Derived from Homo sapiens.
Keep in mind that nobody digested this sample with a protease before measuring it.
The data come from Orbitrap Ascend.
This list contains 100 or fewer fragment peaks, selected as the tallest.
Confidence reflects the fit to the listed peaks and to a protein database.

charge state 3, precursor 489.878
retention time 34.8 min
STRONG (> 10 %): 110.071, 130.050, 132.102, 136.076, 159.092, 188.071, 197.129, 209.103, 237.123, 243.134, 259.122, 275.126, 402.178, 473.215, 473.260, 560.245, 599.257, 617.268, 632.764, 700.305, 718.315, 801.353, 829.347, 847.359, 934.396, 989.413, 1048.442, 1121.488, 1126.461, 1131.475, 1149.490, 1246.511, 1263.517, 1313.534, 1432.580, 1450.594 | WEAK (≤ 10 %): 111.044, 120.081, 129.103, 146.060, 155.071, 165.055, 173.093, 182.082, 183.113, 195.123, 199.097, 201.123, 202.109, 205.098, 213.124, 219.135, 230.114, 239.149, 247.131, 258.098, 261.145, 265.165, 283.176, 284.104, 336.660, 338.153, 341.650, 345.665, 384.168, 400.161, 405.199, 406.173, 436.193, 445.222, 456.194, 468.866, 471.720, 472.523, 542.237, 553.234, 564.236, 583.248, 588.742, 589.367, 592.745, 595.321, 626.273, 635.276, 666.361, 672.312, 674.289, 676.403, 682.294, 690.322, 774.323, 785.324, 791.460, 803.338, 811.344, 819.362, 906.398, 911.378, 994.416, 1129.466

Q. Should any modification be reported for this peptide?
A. No modification to report.

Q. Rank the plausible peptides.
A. HHEDRQMNTNW
P(correct): 99%
Alternatives: n/a

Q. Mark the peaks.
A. imm. H (110.071) | imm. W (159.092) | y1 (205.098) | a2 (247.131) | b2 (275.126) | b5^2 (338.153) | b6^2 (402.178) | y9-NH3^2 (588.742) | a7 (906.398) | b7 (934.396) | b8 (1048.442) | a9 (1121.488) | b9-H2O (1131.475) | b9 (1149.490) | b10-NH3 (1246.511) | y10-NH3 (1313.534)

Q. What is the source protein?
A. Zinc finger MIZ domain-containing protein 2 (ZMIZ2, Q8NF64), residues 473 to 483; it is shared, with other genes numbering 1.